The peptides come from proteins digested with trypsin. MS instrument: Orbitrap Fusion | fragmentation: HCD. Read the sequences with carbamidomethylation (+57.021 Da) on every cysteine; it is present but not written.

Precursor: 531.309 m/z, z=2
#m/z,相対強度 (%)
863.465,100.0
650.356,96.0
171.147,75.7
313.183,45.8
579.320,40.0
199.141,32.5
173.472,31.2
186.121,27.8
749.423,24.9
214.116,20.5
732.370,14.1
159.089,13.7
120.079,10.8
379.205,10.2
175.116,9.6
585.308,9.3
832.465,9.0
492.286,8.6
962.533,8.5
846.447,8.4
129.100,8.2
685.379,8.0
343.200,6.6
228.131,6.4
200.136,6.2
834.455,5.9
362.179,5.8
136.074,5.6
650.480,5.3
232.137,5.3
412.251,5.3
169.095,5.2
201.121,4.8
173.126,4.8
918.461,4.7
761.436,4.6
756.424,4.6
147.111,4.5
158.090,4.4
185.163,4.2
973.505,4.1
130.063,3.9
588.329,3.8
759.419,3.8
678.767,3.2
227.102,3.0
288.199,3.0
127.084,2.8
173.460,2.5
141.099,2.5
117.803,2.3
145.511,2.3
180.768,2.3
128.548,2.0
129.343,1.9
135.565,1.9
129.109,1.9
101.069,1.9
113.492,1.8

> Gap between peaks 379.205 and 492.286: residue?
gap=113.081; residue=leucine or isoleucine (L/I); residue mass=113.084

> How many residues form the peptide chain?
10 residues long.

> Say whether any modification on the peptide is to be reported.
No reportable modification.

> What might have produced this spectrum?
VVNVASIFGR
Match confidence: 99%

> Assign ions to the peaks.
| m/z | ion |
|---|---|
| 120.079 | imm F |
| 158.090 | y1-NH3 |
| 171.147 | a2 |
| 173.126 | internal SI-CO |
| 175.116 | y1 |
| 186.121 | internal VN-CO |
| 199.141 | b2 |
| 201.121 | internal SI |
| 214.116 | internal VN |
| 232.137 | y2 |
| 313.183 | b3 |
| 362.179 | y3-NH3 |
| 379.205 | y3 |
| 412.251 | b4 |
| 492.286 | y4 |
| 579.320 | y5 |
| 650.356 | y6 |
| 749.423 | y7 |
| 863.465 | y8 |
| 962.533 | y9 |

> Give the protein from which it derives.
Retinol dehydrogenase 7-like protein (ROHU_002977, A0A498NYC4), residues 159 to 168; the same sequence is also encoded elsewhere (other genes: 2).

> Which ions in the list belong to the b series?
b2, b3 and b4.

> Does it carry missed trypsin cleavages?
Count: 0.